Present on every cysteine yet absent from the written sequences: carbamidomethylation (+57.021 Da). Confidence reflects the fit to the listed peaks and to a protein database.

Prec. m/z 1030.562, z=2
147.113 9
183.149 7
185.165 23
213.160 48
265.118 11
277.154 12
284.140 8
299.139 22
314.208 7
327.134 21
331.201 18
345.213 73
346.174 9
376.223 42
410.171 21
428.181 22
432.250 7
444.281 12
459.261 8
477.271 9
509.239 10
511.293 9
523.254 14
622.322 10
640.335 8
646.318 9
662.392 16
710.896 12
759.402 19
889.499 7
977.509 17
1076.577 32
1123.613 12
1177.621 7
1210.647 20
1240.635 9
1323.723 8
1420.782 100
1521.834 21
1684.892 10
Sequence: VLYYTPLSSFNIFAVPTK
Chance of being right: 0.99
Modified residues: none; Elemental formula: C101H150N20O26; Intensity explained: 73%; Cleavages seen: 11 of 17; Taxon: Nasonia vitripennis; Measured neutral mass: 2059.109 Da
Fragment ions: 147.113 y1 | 185.165 a2 | 213.160 b2 | 265.118 internal YT | 277.154 internal LY | 299.139 internal YY-CO | 327.134 internal YY | 345.213 y3 | 376.223 b3 | 410.171 internal YYT-H2O | 428.181 internal YYT | 444.281 y4 | 622.322 b5-H2O | 640.335 b5 | 646.318 internal PLSSFN | 662.392 y6 | 710.896 y13²⁺ | 1123.613 y10 | 1210.647 y11 | 1323.723 y12 | 1420.782 y13 | 1521.834 y14 | 1684.892 y15

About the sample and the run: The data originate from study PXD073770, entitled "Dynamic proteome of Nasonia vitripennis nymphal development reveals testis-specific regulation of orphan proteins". The biological material was derived from Nasonia vitripennis. The peptides result from digestion with trypsin. The instrument was Q Exactive HF.